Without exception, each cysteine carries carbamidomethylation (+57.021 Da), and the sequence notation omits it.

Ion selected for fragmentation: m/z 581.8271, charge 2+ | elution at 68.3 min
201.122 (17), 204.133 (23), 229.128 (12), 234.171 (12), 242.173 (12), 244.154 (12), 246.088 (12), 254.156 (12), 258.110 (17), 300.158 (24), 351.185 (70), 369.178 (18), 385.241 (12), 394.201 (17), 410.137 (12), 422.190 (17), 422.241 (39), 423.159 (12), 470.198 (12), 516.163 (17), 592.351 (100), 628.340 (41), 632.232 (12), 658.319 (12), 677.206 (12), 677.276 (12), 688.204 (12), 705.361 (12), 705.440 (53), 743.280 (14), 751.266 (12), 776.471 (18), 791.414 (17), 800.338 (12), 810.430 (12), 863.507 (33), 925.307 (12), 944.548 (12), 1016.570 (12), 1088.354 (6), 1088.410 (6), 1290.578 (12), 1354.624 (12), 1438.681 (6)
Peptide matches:
- EGLSALGIAFGK	0.99
Elemental formula: C53H87N13O16
Mass error: +0.2 ppm
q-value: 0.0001
Residues whose order the peaks leave open: E1-L3, A9-F10, G11-K12
Ion assignments: 592.351 -> y6, 705.440 -> y7, 628.340 -> b7, 422.241 -> y4, 863.507 -> y9, 300.158 -> b3, 204.133 -> y2, 776.471 -> y8, 369.178 -> b4-18, 1016.570 -> y11-17

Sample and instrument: The analysed material came from Oncorhynchus mykiss. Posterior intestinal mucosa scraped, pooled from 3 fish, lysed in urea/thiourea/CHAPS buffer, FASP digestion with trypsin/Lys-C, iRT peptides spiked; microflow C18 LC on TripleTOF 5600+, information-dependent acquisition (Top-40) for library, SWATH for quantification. The protein sample was treated with trypsin for digestion. Tandem mass spectra were obtained on TripleTOF 5600.